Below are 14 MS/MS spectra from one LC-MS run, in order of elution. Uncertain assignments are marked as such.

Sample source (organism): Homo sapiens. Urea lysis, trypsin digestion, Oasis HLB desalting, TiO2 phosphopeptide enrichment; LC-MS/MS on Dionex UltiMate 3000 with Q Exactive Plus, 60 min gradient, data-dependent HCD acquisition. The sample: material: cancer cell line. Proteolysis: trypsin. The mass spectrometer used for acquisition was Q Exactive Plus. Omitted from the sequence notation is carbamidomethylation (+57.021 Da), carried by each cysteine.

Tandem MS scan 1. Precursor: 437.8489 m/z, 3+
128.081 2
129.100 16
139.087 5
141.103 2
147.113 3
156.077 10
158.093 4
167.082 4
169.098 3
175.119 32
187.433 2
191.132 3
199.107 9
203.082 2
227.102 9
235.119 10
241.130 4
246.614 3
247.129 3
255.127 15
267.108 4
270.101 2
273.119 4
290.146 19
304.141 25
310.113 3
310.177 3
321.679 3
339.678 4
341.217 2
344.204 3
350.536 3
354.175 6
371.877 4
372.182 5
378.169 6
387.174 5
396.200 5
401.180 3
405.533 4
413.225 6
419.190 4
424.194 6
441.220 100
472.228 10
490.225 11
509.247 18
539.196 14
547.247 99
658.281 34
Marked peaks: y1 = 175.119, y2 = 290.146, y3 = 419.190, y4 = 490.225, y5 = 547.247, y7(2+) = 387.174, b4 = 539.196, b4(2+) = 270.101, y1-17 = 158.093, y2-17 = 273.119, y3-18 = 401.180, y6-18 = 658.281, y7-18(2+) = 378.169, b2-17 = 241.130, b4-98 = 441.220, b5-17(2+) = 310.113, int. PE-28 = 199.107, int. PE = 227.102
Best hit: TRS(+79.97)NPEGAEDR (likely, 80%); alternatively T(+79.97)RSNPEGAEDR (unlikely, 15%)

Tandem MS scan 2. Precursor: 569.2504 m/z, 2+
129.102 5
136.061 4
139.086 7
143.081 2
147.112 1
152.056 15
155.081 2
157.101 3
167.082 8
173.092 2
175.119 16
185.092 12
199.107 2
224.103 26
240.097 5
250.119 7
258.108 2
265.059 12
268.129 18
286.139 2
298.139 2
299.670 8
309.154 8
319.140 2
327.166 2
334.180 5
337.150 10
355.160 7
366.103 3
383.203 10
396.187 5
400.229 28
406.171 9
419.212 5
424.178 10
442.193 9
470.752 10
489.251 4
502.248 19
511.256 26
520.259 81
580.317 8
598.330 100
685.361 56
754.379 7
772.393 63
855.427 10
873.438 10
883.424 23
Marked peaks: y1 = 175.119, y3 = 400.229, y5 = 598.330, y5(2+) = 299.670, y6 = 685.361, y7 = 772.393, y8 = 873.438, b2 = 265.059, b3 = 366.103, y3-17 = 383.203, y5-18 = 580.317, y6-18(2+) = 334.180, y7-18 = 754.379, y8-18 = 855.427, b2-98 = 167.082, b3-98 = 268.129, b4-98 = 355.160, b5-98 = 442.193, prec-98(2+) = 520.259, int. SP = 185.092, int. PT = 199.107, int. PTS = 286.139, int. TPQ-18 = 309.154, int. TPQ = 327.166
Best hit: S(+79.97)PTSSPTPQR (confident, 99%)
Calculated monoisotopic mass: 1136.4863 Da
Share of listed intensity explained: 70%
Cleavages seen: 6 of 9

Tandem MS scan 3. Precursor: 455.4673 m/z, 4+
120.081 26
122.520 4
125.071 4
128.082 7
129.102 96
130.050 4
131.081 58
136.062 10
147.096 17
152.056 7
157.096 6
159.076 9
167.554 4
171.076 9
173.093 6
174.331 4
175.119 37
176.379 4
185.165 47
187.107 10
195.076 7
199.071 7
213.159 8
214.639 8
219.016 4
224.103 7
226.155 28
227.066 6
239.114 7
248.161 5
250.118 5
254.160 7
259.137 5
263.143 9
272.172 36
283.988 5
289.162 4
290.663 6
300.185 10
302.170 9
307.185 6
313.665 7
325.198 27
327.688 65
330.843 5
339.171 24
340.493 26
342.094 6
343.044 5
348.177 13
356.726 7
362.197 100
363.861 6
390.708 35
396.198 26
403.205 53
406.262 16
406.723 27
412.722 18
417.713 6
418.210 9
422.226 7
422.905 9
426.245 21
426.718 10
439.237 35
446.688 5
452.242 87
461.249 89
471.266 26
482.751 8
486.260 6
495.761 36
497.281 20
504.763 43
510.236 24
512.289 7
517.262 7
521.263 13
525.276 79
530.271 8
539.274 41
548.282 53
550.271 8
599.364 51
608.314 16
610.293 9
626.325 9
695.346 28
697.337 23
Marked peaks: y1 = 175.119, y2 = 272.172, y3(2+) = 214.639, y5(2+) = 327.688, y8(2+) = 510.236, y8(3+) = 340.493, b2 = 254.160, b3 = 325.198, b5 = 525.276, b5(2+) = 263.143, b6 = 626.325, b6(2+) = 313.665, y6-98(2+) = 362.197, y7-98(2+) = 412.722, y8-98(2+) = 461.249, y9-98(2+) = 504.763, y10-98(2+) = 548.282, b3-18 = 307.185, b6-18 = 608.314, b7-18 = 695.346, b7-18(2+) = 348.177, a5 = 497.281
Best hit: RPAEATSSPTS(+79.97)PERPR (confident, 98%)
Calculated monoisotopic mass: 1817.8421 Da
Share of listed intensity explained: 40%
Cleavages seen: 9 of 15

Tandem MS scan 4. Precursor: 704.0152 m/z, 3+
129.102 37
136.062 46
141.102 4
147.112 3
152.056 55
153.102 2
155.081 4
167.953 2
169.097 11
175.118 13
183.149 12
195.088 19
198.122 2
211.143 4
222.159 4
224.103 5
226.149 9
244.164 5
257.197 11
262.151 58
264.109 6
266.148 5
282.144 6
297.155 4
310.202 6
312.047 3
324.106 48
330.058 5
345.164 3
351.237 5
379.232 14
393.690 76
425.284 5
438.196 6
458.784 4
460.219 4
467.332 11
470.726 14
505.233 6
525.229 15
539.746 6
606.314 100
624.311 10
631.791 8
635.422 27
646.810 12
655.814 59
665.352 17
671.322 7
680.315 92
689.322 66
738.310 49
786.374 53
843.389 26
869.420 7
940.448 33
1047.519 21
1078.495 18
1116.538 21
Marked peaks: y1 = 175.118, y2 = 262.151, y4 = 505.233, y6 = 689.322, y6(2+) = 345.164, y7 = 786.374, y7(2+) = 393.690, y8 = 843.389, y9 = 940.448, y9(2+) = 470.726, y14(2+) = 738.310, b2 = 257.197, b2(2+) = 129.102, b4 = 425.284, b6 = 635.422, b9(2+) = 458.784, int. PA-28 = 141.102, int. PG = 155.081, int. PA = 169.097, int. PL-28 = 183.149, int. PL = 211.143, int. PAP = 266.148, int. PPS = 282.144, int. PAPL = 379.232, int. PPSQD = 525.229
Best hit: KKPAPLPPSSS(+79.97)PGPPSQDSR (likely, 65%); alternatively KKPAPLPPSS(+79.97)SPGPPSQDSR (unlikely, 30%); alternatively KKPAPLPPS(+79.97)SSPGPPSQDSR (unlikely, 5%)

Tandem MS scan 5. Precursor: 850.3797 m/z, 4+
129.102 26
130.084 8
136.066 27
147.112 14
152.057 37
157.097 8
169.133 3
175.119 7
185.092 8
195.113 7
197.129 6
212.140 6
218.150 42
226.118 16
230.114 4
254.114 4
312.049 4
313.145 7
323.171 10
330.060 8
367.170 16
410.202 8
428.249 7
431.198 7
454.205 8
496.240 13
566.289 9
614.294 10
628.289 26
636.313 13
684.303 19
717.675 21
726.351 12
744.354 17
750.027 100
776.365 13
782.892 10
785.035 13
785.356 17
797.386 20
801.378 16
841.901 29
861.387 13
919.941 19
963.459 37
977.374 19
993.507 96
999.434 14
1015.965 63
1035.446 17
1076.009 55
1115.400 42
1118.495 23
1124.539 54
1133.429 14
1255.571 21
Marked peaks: y1 = 147.112, y2 = 218.150, y4 = 496.240, y6 = 684.303, y7 = 797.386, y9 = 993.507, y15(2+) = 841.901, y17(2+) = 919.941, y18(2+) = 963.459, y20(2+) = 1076.009, y20(3+) = 717.675, y21(2+) = 1124.539, y21(3+) = 750.027, b2 = 230.114, b3 = 367.170, b4 = 454.205, b8 = 977.374, y1-18 = 129.102, y1-17 = 130.084, y11-17(2+) = 614.294, b6-98 = 636.313, b10-18 = 1133.429, int. GV = 157.097, int. PV-28 = 169.133, int. SP = 185.092, int. PP = 195.113, int. PV = 197.129, int. PQ = 226.118, int. PPQ = 323.171, int. SPPQ = 410.202
Best hit: TQHSS(+79.97)LDQSSPPQSGVSTSYNHPVLGMYDAK (likely, 80%); alternatively TQHS(+79.97)SLDQSSPPQSGVSTSYNHPVLGMYDAK (unlikely, 10%); alternatively TQHSSLDQSS(+79.97)PPQSGVSTSYNHPVLGMYDAK (unlikely, 5%)

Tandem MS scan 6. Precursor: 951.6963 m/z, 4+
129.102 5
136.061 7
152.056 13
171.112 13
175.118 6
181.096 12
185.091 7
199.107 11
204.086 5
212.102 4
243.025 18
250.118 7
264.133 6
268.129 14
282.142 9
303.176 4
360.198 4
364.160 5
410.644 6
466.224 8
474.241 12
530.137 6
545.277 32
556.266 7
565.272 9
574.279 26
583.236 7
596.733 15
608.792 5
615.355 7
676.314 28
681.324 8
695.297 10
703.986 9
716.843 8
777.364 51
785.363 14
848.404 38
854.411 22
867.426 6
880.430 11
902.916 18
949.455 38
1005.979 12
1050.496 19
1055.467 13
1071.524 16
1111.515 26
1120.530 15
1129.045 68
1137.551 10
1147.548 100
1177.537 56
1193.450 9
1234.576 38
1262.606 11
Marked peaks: y1 = 175.118, y3 = 360.198, y4 = 474.241, y5 = 545.277, y6 = 676.314, y7 = 777.364, y8 = 848.404, y9 = 949.455, y10 = 1050.496, y11 = 1147.548, y11(2+) = 574.279, y12 = 1234.576, y14(2+) = 716.843, y9-18(2+) = 466.224, y11-18(2+) = 565.272, y12-18(2+) = 608.792, b4-17 = 530.137, b7-18(2+) = 410.644, b11-17 = 1193.450, b11-18(2+) = 596.733, b21-18(2+) = 1120.530, b22-98(2+) = 1137.551, b22-18(2+) = 1177.537, int. PT-28 = 171.112, int. PT-18 = 181.096, int. SP = 185.091, int. PT = 199.107, int. NP = 212.102
Best hit: QHS(+79.97)NPGHAGPFPVVSVHNTTINPTSPTTATMANANR (likely, 70%); alternatively QHSNPGHAGPFPVVS(+79.97)VHNTTINPTSPTTATMANANR (unlikely, 10%)

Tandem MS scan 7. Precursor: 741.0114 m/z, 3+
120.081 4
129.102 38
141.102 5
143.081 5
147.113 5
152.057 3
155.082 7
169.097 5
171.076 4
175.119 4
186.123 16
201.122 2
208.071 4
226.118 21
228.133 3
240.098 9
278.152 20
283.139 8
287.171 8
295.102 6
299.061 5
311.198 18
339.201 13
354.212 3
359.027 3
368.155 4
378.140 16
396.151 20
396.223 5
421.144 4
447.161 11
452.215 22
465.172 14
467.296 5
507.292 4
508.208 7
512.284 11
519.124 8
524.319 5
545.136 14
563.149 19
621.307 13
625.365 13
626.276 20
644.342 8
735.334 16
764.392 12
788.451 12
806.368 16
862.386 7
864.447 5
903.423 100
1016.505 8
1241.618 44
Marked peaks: y1 = 147.113, y2 = 278.152, y4 = 508.208, y6 = 735.334, y7 = 806.368, y8 = 903.423, y8(2+) = 452.215, y9 = 1016.505, y12 = 1241.618, y12(2+) = 621.307, y15(2+) = 764.392, y17(2+) = 864.447, y1-18 = 129.102, b2-18 = 208.071, b3-98 = 295.102, b4-98 = 396.151, b5-18 = 563.149, int. PA-28 = 141.102, int. PG = 155.082, int. PA = 169.097, int. GK = 186.123, int. SL = 201.122, int. PGA = 226.118, int. NL = 228.133, int. PAN = 283.139, int. TGK = 287.171, int. PGAL = 339.201, int. KPGA = 354.212, int. LPAN = 396.223, int. PGALPA = 507.292, int. PANLDD = 626.276
Best hit: (-17.03)-QNS(+79.97)TSLTGKPGALPANLDDMK (probable, 90%); alternatively (-17.03)-QNST(+79.97)SLTGKPGALPANLDDMK (unlikely, 5%)
Calculated monoisotopic mass: 2220.0134 Da
Share of listed intensity explained: 72%
Cleavages seen: 10 of 20

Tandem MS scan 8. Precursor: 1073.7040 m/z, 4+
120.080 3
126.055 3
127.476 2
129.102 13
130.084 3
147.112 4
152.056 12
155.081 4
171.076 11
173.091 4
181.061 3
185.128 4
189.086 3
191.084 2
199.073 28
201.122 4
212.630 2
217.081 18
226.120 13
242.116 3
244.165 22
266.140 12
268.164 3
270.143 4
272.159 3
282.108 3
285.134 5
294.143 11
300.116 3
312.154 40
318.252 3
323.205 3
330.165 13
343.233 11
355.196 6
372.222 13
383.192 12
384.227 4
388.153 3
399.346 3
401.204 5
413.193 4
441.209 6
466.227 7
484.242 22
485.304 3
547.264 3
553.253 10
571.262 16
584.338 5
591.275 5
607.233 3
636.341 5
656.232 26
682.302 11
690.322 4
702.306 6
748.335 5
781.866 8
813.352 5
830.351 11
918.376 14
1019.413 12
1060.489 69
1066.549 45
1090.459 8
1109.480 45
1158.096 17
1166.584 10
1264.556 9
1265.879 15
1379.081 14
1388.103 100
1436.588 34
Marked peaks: y1 = 147.112, y2 = 244.165, y14(2+) = 830.351, y19(2+) = 1109.480, b2 = 217.081, b3 = 330.165, b4 = 401.204, y1-18 = 129.102, y1-17 = 130.084, y4-98 = 384.227, y6-98 = 584.338, y19-98(2+) = 1060.489, y25-98(2+) = 1388.103, b2-18 = 199.073, b3-18 = 312.154, b4-18 = 383.192, b5-18 = 484.242, b6-18 = 571.262, b9-18 = 918.376, a2 = 189.086, int. PG = 155.081, int. AT = 173.091, int. LA = 185.128, int. SL = 201.122, int. QP = 226.120, int. SLA = 272.159, int. DPS-18 = 282.108, int. FH = 285.134, int. DPS = 300.116, int. FHQ = 413.193, int. PGPCED = 656.232, Imm-F = 120.080
Best hit: ESLATSEMSAFHQPGPCEDPSCLTHGDYYDNLSLAS(+79.97)PK (likely, 75%); alternatively ESLATSEMSAFHQPGPCEDPSCLTHGDYYDNLS(+79.97)LASPK (unlikely, 15%)

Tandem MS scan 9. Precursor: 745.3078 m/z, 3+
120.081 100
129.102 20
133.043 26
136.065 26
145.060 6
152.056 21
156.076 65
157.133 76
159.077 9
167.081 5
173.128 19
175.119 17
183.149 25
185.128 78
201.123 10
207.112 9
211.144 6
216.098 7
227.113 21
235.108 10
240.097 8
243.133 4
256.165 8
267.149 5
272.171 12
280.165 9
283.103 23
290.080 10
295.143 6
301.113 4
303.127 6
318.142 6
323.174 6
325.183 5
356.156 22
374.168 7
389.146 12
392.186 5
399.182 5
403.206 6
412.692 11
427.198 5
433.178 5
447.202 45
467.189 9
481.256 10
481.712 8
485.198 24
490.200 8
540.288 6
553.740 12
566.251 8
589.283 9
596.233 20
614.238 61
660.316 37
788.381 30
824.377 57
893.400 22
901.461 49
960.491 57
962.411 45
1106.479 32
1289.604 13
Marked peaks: y1 = 156.076, y2 = 227.113, y3 = 356.156, y4 = 485.198, y5 = 614.238, y7 = 824.377, y7(2+) = 412.692, b2 = 185.128, b3 = 256.165, y4-18 = 467.189, y5-18 = 596.233, y8-98 = 893.400, y8-98(2+) = 447.202, b4-18 = 325.183, a2 = 157.133, int. SG = 145.060, int. AS = 159.077, int. PI-28 = 183.149, int. SF-28 = 207.112, int. PI = 211.144, int. NT = 216.098, int. SF = 235.108, int. IE = 243.133, int. FF-28 = 267.149, int. FF = 295.143, int. SNT = 303.127, int. ASNT = 374.168, Imm-F = 120.081, Imm-C(cam) = 133.043
Best hit: ALASNTSFFSGCS(+79.97)PIEEEAH (likely, 80%)

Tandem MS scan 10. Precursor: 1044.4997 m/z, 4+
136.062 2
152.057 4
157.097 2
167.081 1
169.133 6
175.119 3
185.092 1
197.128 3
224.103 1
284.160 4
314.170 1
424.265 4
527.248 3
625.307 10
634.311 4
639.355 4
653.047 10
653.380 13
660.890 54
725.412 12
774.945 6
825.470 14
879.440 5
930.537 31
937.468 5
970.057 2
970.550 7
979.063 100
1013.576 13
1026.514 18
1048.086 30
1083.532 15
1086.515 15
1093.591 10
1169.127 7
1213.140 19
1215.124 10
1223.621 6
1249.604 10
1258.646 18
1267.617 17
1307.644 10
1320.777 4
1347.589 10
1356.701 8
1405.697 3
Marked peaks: y1 = 175.119, y12 = 1320.777, y12(2+) = 660.890, y13(2+) = 725.412, y14(2+) = 774.945, y15(2+) = 825.470, y17(2+) = 930.537, y18(2+) = 979.063, y18(3+) = 653.047, y24(2+) = 1307.644, y26(2+) = 1405.697, y26(3+) = 937.468, b4 = 424.265, b6 = 639.355, y18-18(2+) = 970.057, y18-17(2+) = 970.550, y19-98(2+) = 1013.576, y20-98(2+) = 1093.591, y23-98(2+) = 1215.124, y24-98(2+) = 1258.646, y26-98(2+) = 1356.701, b9-98 = 879.440, b10-98 = 1026.514, b11-98 = 1083.532, b13-98 = 1267.617, b13-18 = 1347.589, b13-98(2+) = 634.311, int. PS-28 = 157.097, int. PS-18 = 167.081, int. PV-28 = 169.133, int. PS = 185.092, int. PV = 197.128, int. SPV = 284.160, int. PVSGGE = 527.248, y18(3+) iso1 = 653.380
Best hit: RGPLSQNGS(+79.97)FGPSPVSGGECS(+79.97)PPLTVEPPVRPLSATLNR (likely, 80%); alternatively RGPLS(+79.97)QNGSFGPSPVSGGECS(+79.97)PPLTVEPPVRPLSATLNR (unlikely, 5%)

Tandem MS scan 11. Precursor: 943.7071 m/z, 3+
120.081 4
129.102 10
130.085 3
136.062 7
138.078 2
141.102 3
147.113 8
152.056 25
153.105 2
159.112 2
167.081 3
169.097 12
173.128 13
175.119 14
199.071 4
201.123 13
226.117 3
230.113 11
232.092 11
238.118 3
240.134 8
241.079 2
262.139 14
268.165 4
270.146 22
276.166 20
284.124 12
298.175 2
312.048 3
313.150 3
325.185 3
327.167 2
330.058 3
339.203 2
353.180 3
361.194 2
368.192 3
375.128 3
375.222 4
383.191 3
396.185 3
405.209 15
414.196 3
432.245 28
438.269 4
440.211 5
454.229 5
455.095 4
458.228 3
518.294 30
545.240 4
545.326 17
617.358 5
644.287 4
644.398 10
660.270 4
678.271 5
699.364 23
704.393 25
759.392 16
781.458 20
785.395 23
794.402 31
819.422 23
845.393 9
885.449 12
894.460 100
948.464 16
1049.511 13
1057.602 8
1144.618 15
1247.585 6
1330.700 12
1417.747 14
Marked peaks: y1 = 175.119, y2 = 276.166, y3 = 405.209, y4 = 518.294, y5 = 617.358, y6 = 704.393, y7 = 819.422, y8 = 948.464, y9 = 1049.511, b3 = 232.092, b7 = 678.271, y11-98 = 1247.585, b6-18 = 545.240, b7-18 = 660.270, int. PAV = 268.165, int. DPA = 284.124, int. PAVA = 339.203, int. DPAV = 383.191, int. PAVAD = 454.229
Best hit: SGSMSLDPAVADGS(+79.97)ES(+79.97)ETEDSVLETR (possible, 60%); alternatively SGSMS(+79.97)LDPAVADGSES(+79.97)ETEDSVLETR (unlikely, 20%)

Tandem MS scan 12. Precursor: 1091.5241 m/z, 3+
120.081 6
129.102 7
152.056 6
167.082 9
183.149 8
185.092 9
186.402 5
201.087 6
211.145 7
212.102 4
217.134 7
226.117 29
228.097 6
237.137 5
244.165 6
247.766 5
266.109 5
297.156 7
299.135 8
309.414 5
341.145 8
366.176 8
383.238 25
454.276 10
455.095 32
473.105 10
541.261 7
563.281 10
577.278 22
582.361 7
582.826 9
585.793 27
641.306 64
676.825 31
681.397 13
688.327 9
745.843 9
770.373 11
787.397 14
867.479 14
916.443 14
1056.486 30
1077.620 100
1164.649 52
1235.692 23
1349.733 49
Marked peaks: y3 = 383.238, y4 = 454.276, y6 = 681.397, y7 = 867.479, y9 = 1077.620, y10 = 1164.649, y10(2+) = 582.826, y11 = 1235.692, y12 = 1349.733, b6 = 688.327, b7 = 787.397, b8 = 916.443, y1-18 = 129.102, b7-17 = 770.373, b10-98 = 1056.486, a2 = 217.134, int. PS-18 = 167.082, int. PL-28 = 183.149, int. PS = 185.092, int. EA = 201.087, int. PL = 211.145, int. PQ = 226.117, int. PQA = 297.156, int. PSN = 299.135, int. PSNLE = 541.261, Imm-F = 120.081
Best hit: FPSNLEVEAS(+79.97)PQASSAEVNASPLWNLAHVK (likely, 80%)

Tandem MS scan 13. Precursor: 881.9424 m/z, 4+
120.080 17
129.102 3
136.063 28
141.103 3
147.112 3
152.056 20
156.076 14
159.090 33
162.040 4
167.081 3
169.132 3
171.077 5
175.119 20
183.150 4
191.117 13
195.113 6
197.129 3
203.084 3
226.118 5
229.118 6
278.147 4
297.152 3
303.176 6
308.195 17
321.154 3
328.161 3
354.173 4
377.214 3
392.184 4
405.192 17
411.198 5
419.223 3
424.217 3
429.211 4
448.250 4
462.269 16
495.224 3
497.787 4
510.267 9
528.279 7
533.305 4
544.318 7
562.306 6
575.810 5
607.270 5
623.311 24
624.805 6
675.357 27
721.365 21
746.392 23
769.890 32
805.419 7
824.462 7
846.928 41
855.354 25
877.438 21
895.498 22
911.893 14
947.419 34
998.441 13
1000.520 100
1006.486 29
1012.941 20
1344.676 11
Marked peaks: y1 = 175.119, y2 = 303.176, y4 = 544.318, y5 = 675.357, y6 = 746.392, y7 = 877.438, y8 = 1006.486, y12 = 1344.676, y13(2+) = 721.365, y14(2+) = 769.890, y16(2+) = 846.928, y19(2+) = 1000.520, b4 = 328.161, b6 = 528.279, y8-17(2+) = 495.224, b6-18 = 510.267, b9-98 = 805.419, int. PP = 195.113, int. MA = 203.084, int. PQ = 226.118, int. VE = 229.118, int. AQP = 297.152, int. PPL = 308.195, int. PPQT = 424.217, int. QTAQ = 429.211, int. PPLPG = 462.269, int. PPPAAV = 533.305, int. PPQTAQ = 623.311
Best hit: AAGQVTPPT(+79.97)PPQTAQPPLPGPPPAAVEMAMQIQR (likely, 65%); alternatively AAGQVTPPTPPQT(+79.97)AQPPLPGPPPAAVEMAMQIQR (unlikely, 15%); alternatively AAGQVT(+79.97)PPTPPQTAQPPLPGPPPAAVEMAMQIQR (unlikely, 5%)

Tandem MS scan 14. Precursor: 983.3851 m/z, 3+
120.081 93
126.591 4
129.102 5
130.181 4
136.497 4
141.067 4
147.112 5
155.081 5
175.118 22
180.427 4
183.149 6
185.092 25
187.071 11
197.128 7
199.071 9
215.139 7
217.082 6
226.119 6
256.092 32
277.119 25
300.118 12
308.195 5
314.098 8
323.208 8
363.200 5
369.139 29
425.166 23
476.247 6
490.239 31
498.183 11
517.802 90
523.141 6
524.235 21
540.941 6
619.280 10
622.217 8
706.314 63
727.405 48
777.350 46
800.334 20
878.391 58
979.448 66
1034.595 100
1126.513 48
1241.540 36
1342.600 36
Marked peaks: y1 = 175.118, y3 = 490.239, y4 = 619.280, y5 = 706.314, y6 = 777.350, y7 = 878.391, y8 = 979.448, y9 = 1126.513, y10 = 1241.540, y11 = 1342.600, b2 = 185.092, b3 = 300.118, b4-98 = 369.139, b5-98 = 498.183, int. AD = 187.071, int. IT-18 = 197.128, int. TD-18 = 199.071, int. IT = 215.139, int. TD = 217.082, int. FE = 277.119, int. S(+79.97)EPE = 523.141, Imm-F = 120.081
Best hit: (+42.01)-AADS(+79.97)EPES(+79.97)EVFEITDFTTASEWER (confident, 98%)
Calculated monoisotopic mass: 2947.1362 Da
Share of listed intensity explained: 61%
Cleavages seen: 12 of 23